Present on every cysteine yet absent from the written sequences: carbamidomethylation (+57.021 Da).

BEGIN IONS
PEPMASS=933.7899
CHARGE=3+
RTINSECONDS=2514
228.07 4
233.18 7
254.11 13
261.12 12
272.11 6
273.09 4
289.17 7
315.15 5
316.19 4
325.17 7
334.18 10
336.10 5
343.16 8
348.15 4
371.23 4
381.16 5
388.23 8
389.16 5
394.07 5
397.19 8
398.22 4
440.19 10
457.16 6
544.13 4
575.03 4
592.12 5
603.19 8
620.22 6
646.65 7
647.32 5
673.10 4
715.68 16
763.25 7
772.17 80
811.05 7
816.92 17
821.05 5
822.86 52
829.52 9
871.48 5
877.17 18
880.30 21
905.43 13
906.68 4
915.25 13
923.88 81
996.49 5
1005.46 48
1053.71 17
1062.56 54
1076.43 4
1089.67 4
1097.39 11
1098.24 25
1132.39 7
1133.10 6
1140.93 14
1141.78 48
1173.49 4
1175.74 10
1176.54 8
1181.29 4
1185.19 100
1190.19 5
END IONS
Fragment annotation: b3 334.18, y3-NH3 371.23, y3 388.23, y11 2+ 647.32, y12 2+ 715.68, y13 2+ 772.17, y22 3+ 822.86, y23 3+ 877.17, y15 2+ 880.30, y16 2+ 923.88, y17 2+ 1005.46, y18-H2O 2+ 1053.71, y18 2+ 1062.56, y19 2+ 1098.24, y20 2+ 1141.78, y21 2+ 1185.19
Best hit: GIYPSSANYSTDLHSLGQYVQ[Deamidated]EGRR (possible, 40%) or GIYPSSANYSTDLHSLGQ[Deamidated]YVQEGRR (unlikely, 25%) or GIYPSSAN[Deamidated]YSTDLHSLGQYVQEGRR (unlikely, 5%) or GIYPSSANYSTDLHSLGQYVQEGRR selected as M+1 (unlikely, 5%)
Observed mass: 2798.348 Da

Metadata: The specimen is from Bacillus subtilis subsp. subtilis NCIB 3610 = ATCC 6051 = DSM 10. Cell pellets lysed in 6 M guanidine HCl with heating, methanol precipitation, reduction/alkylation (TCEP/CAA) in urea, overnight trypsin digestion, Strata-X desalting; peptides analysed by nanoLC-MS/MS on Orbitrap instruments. Conditions of this sample: strain: NCIB 3610; material: pellicle biofilm cells; time: 28 h. The digest was prepared with trypsin. Fragmentation mode: HCD. MS2 resolution: low (0.5 m/z tolerance).